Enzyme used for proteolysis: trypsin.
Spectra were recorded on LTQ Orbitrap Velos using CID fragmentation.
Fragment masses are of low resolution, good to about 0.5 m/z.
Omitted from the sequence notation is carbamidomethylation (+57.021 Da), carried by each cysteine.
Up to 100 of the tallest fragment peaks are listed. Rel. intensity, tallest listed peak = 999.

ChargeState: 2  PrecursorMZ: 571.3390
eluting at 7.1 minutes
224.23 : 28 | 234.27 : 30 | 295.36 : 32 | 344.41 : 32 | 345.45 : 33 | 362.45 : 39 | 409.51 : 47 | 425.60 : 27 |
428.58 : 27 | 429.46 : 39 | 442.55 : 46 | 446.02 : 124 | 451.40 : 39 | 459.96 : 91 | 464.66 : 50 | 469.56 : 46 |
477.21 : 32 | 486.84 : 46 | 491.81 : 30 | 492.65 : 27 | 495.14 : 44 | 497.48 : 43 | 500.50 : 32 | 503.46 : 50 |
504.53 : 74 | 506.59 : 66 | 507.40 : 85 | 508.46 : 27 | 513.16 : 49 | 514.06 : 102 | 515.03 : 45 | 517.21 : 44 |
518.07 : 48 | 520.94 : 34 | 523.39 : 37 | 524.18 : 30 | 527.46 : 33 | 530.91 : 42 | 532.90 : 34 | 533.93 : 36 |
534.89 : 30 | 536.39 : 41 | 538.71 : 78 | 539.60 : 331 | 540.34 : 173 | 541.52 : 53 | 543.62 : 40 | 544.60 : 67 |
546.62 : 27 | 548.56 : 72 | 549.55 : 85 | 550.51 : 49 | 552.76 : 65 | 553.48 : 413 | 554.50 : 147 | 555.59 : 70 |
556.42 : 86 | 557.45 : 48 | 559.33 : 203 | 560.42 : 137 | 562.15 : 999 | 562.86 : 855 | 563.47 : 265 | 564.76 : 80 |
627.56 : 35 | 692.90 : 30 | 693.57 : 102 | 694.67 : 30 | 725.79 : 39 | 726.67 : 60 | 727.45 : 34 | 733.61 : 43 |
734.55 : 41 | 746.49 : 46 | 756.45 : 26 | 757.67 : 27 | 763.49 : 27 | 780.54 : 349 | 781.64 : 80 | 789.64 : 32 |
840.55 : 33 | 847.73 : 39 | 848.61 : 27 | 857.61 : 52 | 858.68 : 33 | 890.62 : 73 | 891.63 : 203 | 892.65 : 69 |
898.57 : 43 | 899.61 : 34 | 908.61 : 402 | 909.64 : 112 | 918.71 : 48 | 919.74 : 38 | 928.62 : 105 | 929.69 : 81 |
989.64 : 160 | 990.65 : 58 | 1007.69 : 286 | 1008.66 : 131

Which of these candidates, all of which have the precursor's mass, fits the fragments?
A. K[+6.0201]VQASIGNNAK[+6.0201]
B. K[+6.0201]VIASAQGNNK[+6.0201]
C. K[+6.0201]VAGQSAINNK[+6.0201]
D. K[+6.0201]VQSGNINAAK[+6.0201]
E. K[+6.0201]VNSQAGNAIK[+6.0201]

D (K[+6.0201]VQSGNINAAK[+6.0201]).

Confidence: 99%
Interpreted peaks:
- y(2), 224.23
- b(2), 234.27
- y(3), 295.36
- b(3)-H2O, 344.41
- y(9)-H2O++, 446.02
- b(9)++, 459.96
- precursor-H2O++, 562.15
- y(7), 693.57
- y(7) iso1, 694.67
- b(7), 733.61
- y(8)-NH3, 763.49
- y(8), 780.54
- y(8) iso1, 781.64
- y(9)-NH3, 891.63
- y(9)-NH3 iso1, 892.65
- y(9), 908.61
- y(9) iso1, 909.64
- b(10), 989.64
- y(10), 1007.69
- y(10) iso1, 1008.66